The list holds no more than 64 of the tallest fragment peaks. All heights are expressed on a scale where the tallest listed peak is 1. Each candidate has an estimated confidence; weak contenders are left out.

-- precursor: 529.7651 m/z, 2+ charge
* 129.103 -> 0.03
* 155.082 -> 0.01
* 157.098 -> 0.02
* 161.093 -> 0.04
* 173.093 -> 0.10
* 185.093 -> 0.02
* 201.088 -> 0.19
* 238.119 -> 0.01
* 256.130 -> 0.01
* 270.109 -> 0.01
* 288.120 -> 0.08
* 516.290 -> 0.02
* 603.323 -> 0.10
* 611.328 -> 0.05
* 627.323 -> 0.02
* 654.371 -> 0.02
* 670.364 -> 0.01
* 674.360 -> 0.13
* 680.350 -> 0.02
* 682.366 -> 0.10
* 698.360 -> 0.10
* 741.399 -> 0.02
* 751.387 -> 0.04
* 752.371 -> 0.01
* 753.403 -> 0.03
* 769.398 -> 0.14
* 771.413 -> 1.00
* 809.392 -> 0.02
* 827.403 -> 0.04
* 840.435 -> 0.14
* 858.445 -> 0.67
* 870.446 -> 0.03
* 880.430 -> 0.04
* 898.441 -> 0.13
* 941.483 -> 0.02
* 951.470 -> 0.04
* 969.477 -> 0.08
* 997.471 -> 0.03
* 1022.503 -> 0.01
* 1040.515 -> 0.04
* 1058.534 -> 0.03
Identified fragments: 157.098: int. SP-CO | 161.093: y2 | 173.093: a2 | 185.093: int. SP | 201.088: b2 | 238.119: int. SPA-H2O | 256.130: int. SPA | 270.109: b3-H2O | 288.120: b3 | 516.290: y5 | 603.323: y6 | 611.328: int. PASRQA | 674.360: y7 | 753.403: y8-H2O | 771.413: y8 | 809.392: b8-H2O | 827.403: b8 | 840.435: y9-H2O | 858.445: y9 | 870.446: a9 | 880.430: b9-H2O | 898.441: b9 | 941.483: a10 | 951.470: b10-H2O | 969.477: b10
Leading candidate: AESPASRQAAA
Match confidence: 99%
Other candidates: none
PTMs: none
Molecular formula: C42H71N15O17
Precursor error: +0.4 ppm
Explained intensity: 83%
Backbone bonds with an ion: 8 of 10
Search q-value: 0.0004
Organism: Homo sapiens
Measured neutral mass: 1057.516 Da

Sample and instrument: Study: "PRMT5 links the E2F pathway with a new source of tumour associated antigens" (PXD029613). The sample was obtained from Homo sapiens. HLA class I complexes immunoprecipitated with W6/32 antibody, eluted with acetic acid, peptides separated on ProSwift RP-1S into two pooled fractions (even/odd), label-free, Orbitrap Fusion Lumos. Sample details: strain: HCT116; material: colon cancer cells. No digest: the peptides were measured without adding a protease. Data acquired on Orbitrap Fusion Lumos.